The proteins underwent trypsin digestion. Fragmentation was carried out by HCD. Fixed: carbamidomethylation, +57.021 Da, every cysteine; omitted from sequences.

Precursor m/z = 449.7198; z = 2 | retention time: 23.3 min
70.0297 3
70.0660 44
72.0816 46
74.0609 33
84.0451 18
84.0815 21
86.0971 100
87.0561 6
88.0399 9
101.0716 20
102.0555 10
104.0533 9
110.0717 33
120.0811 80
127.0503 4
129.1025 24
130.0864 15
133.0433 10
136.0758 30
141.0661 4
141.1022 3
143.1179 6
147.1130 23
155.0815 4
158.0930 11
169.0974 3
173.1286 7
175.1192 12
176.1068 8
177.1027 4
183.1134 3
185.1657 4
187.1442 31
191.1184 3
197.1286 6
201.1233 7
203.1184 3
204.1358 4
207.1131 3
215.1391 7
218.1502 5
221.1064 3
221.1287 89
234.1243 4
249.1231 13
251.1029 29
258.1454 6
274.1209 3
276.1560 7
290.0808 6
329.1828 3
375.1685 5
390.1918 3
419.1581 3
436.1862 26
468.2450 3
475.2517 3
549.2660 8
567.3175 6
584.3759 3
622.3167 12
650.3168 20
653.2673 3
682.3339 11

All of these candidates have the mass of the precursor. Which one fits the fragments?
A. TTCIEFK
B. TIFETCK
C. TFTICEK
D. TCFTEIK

Option C: TFTICEK.

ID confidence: high, 99%
Fragment assignments:
ion	m/z
a(1)	74.0609
imm(E-H2O)	84.0451
imm(K-NH3)	84.0815
imm(L/I)	86.0971
imm(E)	102.0555
imm(F)	120.0811
y(1)-H2O	129.1025
y(1)-NH3	130.0864
imm(C(cam))	133.0433
y(1)	147.1130
int. TI-CO	187.1442
int. TI-H2O	197.1286
int. TI	215.1391
a(2)	221.1287
b(2)	249.1231
y(2)-H2O	258.1454
int. IC	274.1209
y(2)	276.1560
int. CE	290.0808
int. TIC	375.1685
y(6)-H2O(2+)	390.1918
y(3)-NH3	419.1581
y(3)	436.1862
y(4)	549.2660
y(5)	650.3168